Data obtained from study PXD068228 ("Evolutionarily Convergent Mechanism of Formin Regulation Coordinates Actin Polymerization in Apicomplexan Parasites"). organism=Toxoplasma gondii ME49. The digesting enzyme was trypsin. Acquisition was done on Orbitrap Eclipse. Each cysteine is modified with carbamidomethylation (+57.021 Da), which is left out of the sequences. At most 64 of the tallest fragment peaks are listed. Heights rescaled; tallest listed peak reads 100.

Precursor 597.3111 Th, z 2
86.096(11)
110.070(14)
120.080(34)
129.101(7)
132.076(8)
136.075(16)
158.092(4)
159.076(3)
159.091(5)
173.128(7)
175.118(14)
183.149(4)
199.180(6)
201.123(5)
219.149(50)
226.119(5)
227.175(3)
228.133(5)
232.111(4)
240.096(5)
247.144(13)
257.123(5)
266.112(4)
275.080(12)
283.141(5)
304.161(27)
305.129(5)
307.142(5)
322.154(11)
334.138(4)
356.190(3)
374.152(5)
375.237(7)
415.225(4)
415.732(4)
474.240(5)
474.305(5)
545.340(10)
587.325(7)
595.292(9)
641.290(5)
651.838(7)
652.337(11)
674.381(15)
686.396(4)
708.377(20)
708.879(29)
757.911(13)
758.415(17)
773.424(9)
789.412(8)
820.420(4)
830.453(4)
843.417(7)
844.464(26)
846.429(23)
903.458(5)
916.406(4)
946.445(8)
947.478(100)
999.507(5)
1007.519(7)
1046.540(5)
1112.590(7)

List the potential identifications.
1) FVTGDEAVSLR, probability 99%

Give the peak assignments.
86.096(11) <imm(L/I)>
110.070(14) <?>
120.080(34) <imm(F)>
129.101(7) <?>
132.076(8) <?>
136.075(16) <?>
158.092(4) <y1-NH3>
159.076(3) <TG internal>
159.091(5) <?>
173.128(7) <VT-CO internal>
175.118(14) <y1>
183.149(4) <?>
199.180(6) <?>
201.123(5) <VT internal>
219.149(50) <a2>
226.119(5) <?>
227.175(3) <?>
228.133(5) <?>
232.111(4) <?>
240.096(5) <?>
247.144(13) <b2>
257.123(5) <?>
266.112(4) <?>
275.080(12) <?>
283.141(5) <?>
304.161(27) <?>
305.129(5) <?>
307.142(5) <?>
322.154(11) <?>
334.138(4) <?>
356.190(3) <?>
374.152(5) <?>
375.237(7) <y3>
415.225(4) <?>
415.732(4) <?>
474.240(5) <y9²⁺>
474.305(5) <y4>
545.340(10) <y5>
587.325(7) <?>
595.292(9) <?>
641.290(5) <?>
651.838(7) <?>
652.337(11) <?>
674.381(15) <y6>
686.396(4) <?>
708.377(20) <?>
708.879(29) <?>
757.911(13) <?>
758.415(17) <?>
773.424(9) <?>
789.412(8) <y7>
820.420(4) <?>
830.453(4) <?>
843.417(7) <?>
844.464(26) <?>
846.429(23) <y8>
903.458(5) <?>
916.406(4) <?>
946.445(8) <?>
947.478(100) <y9>
999.507(5) <?>
1007.519(7) <?>
1046.540(5) <y10>
1112.590(7) <?>
Probable co-eluting peptide: WYASVIGQNR, 2+, precursor 597.31. Ions: 587.325 [y5], 686.396 [y6], 773.424 [y7], 844.464 [y8], 1007.519 [y9]